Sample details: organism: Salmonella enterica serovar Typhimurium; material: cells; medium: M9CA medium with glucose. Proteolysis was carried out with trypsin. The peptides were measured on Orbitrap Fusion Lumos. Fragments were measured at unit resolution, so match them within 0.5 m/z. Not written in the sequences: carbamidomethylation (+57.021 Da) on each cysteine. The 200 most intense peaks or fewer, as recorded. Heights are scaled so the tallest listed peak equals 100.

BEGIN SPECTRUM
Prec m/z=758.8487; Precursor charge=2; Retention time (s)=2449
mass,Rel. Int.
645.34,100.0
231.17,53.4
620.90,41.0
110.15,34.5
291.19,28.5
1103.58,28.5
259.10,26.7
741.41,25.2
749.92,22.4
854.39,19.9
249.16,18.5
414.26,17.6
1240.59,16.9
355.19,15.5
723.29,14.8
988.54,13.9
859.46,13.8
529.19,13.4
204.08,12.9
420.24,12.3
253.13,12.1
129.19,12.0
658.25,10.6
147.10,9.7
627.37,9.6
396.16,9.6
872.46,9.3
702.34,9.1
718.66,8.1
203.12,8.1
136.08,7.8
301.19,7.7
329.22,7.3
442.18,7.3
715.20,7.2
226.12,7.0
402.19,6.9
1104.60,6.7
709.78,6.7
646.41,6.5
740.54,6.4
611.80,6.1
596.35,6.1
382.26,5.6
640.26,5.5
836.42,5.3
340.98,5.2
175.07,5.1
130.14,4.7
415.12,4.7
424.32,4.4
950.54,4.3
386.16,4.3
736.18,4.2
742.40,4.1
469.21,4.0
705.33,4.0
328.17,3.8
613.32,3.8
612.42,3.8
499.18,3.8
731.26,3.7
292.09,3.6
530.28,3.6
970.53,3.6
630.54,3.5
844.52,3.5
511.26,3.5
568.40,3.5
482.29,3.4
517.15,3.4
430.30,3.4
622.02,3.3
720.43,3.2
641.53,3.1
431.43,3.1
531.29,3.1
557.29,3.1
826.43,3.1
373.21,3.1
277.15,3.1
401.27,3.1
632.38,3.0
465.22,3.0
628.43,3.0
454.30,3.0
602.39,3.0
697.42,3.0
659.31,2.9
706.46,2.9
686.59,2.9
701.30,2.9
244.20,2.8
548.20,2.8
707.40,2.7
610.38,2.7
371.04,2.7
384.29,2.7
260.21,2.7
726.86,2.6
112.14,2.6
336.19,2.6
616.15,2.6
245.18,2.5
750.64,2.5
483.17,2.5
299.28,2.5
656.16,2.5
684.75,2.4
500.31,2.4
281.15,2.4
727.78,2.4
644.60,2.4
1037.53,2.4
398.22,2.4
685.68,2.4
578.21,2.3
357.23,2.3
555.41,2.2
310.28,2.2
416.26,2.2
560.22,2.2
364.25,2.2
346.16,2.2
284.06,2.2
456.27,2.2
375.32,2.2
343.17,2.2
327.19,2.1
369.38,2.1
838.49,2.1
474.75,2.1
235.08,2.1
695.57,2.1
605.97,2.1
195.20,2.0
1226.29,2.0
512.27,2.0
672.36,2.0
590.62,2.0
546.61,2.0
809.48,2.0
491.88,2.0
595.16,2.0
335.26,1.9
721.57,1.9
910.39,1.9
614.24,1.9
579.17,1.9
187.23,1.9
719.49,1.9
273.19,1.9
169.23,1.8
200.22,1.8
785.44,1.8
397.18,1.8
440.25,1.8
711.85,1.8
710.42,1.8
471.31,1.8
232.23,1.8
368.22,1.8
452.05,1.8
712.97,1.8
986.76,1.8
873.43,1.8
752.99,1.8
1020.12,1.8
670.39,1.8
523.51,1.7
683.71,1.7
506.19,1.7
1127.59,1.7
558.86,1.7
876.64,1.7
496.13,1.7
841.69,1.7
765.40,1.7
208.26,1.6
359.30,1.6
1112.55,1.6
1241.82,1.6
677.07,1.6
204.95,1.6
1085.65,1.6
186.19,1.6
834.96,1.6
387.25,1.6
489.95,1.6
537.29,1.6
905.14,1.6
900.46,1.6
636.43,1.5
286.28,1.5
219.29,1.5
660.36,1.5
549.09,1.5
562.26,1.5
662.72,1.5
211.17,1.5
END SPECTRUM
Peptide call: [Acetyl]-AYHDETLPQESGK, probability 85% or none of these, probability 15%
Modified residues: acetylation on the N-terminus; Formula: C65H97N17O25; Theoretical neutral mass: 1515.6842 Da; Bond coverage: 11 of 12; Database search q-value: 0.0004; Precursor neutral mass: 1515.683 Da
Peak labels: 645.34 is y6, 620.90 is y11++, 110.15 is imm. H, 291.19 is y3, 1103.58 is y10, 259.10 is b2-H2O, 741.41 is y7-NH3, 749.92 is parent-H2O++, 854.39 is b7-H2O, 249.16 is a2, 414.26 is b3, 1240.59 is y11, 988.54 is y9, 859.46 is y8, 529.19 is b4, 204.08 is y2, 420.24 is y4, 129.19 is y1-H2O, 658.25 is b5, 147.10 is y1, 627.37 is y6-H2O, 396.16 is b3-H2O, 872.46 is b7, 702.34 is y12++, 136.08 is imm. Y, 402.19 is y4-H2O, 1104.60 is y10 iso1, 646.41 is y6 iso1, 640.26 is b5-H2O, 415.12 is b3 iso1, 386.16 is a3, 742.40 is y7-NH3 iso1, 970.53 is y9-H2O, 511.26 is b4-H2O, 277.15 is b2, 628.43 is y6-H2O iso1, 659.31 is b5 iso1, 548.20 is y5, 397.18 is b3-H2O iso1, 873.43 is b7 iso1